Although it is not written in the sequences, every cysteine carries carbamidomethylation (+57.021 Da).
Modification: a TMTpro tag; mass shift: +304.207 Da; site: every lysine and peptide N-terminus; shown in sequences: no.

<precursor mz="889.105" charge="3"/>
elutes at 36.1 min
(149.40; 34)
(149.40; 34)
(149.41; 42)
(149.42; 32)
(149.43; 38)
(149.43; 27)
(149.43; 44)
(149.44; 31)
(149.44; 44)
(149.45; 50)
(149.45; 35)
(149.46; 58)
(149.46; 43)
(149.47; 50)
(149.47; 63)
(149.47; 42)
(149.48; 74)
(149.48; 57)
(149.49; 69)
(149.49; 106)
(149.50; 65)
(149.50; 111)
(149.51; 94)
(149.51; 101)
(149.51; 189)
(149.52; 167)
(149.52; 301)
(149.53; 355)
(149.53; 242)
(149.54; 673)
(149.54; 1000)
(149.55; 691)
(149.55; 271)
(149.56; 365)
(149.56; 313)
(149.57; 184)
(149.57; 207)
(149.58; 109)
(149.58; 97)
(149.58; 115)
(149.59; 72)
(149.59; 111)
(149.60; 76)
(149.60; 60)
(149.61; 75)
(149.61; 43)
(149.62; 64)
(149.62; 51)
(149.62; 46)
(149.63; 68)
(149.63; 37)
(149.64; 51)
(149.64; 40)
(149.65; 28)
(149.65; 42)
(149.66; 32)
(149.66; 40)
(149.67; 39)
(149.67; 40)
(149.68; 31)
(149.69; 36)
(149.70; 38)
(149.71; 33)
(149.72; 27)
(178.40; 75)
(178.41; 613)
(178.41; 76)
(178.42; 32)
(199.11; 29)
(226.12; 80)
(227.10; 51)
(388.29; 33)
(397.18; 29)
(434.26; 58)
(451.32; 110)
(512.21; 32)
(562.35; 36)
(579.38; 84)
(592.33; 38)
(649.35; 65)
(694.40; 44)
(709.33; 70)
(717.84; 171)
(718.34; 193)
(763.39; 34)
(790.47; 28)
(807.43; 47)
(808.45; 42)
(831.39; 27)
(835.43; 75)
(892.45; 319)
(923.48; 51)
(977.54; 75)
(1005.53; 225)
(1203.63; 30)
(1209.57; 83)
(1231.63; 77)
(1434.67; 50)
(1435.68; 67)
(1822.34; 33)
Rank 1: EGTGWGLPEPQGNDDNDQK
Estimated probability: 90%
Alternatives: -
Chemical formula: C101[13C]14H175N27[15N]4O41; Theoretical neutral mass: 2664.2913 Da; Intensity explained: 18%; Bond coverage: 13 of 18; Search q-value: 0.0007; Stretches of unproven order: G2-T3, P8-E9, P10-Q11, G12-D14
Annotation:
* 434.26 = b(1)
* 451.32 = y(1)
* 562.35 = y(2)-NH3
* 579.38 = y(2)
* 592.33 = b(3)
* 649.35 = b(4)
* 694.40 = y(3)
* 709.33 = y(10)-NH3²⁺
* 717.84 = y(10)²⁺
* 718.34 = y(10)²⁺ isotope
* 807.43 = a(5)
* 808.45 = y(4)
* 835.43 = b(5)
* 892.45 = b(6)
* 923.48 = y(5)
* 977.54 = a(7)
* 1005.53 = b(7)
* 1203.63 = a(9)
* 1209.57 = y(8)
* 1231.63 = b(9)
* 1434.67 = y(10)
* 1435.68 = y(10) isotope

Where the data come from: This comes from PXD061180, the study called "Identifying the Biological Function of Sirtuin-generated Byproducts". The sample was sourced from Homo sapiens. For digestion, trypsin was used. Acquired on Orbitrap Fusion Lumos with HCD.